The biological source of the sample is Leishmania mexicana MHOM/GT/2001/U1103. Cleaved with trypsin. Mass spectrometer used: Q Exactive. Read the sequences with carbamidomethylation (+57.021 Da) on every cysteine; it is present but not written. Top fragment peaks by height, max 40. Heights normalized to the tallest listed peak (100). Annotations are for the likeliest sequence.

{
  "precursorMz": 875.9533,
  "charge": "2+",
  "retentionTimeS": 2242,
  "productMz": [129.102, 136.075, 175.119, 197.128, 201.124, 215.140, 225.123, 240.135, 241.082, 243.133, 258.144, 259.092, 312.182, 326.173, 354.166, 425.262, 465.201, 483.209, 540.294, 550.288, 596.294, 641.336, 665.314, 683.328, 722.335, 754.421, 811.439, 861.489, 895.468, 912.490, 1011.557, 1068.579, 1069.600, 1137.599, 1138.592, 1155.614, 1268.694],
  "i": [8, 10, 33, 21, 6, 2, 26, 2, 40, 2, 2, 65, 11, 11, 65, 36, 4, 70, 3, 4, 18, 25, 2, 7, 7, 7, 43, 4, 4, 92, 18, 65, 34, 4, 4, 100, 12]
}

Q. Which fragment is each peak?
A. 175.119 is y1 +R | 312.182 is y2 +H | 425.262 is y3 +I | 540.294 is y4 +D | 641.336 is y5 +T | 754.421 is y6 +I | 811.439 is y7 +G | 912.490 is y8 +T | 1011.557 is y9 +V | 1068.579 is y10 +G | 1155.614 is y11 +S | 1268.694 is y12 +L | 225.123 is b2 +(-17.03)-QL | 354.166 is b3 +E | 483.209 is b4 +E | 596.294 is b5 +L | 683.328 is b6 +S | 895.468 is y8-17 | 1137.599 is y11-18 | 1138.592 is y11-17 | 465.201 is b4-18 | 665.314 is b6-18 | 722.335 is b7-18 | 197.128 is a2 | 326.173 is a3 | 201.124 is LS internal | 215.140 is IT internal | 240.135 is LSG-18 internal | 241.082 is EE-18 internal | 243.133 is LE internal | 258.144 is LSG internal | 259.092 is EE internal

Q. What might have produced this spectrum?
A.
1. (-17.03)-QLEELSGVTGITDIHR 99%

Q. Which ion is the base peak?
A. The annotation at m/z 1155.614 is y11, which stands for the last 11 residues (SGVTGITDIHR), charge 1+.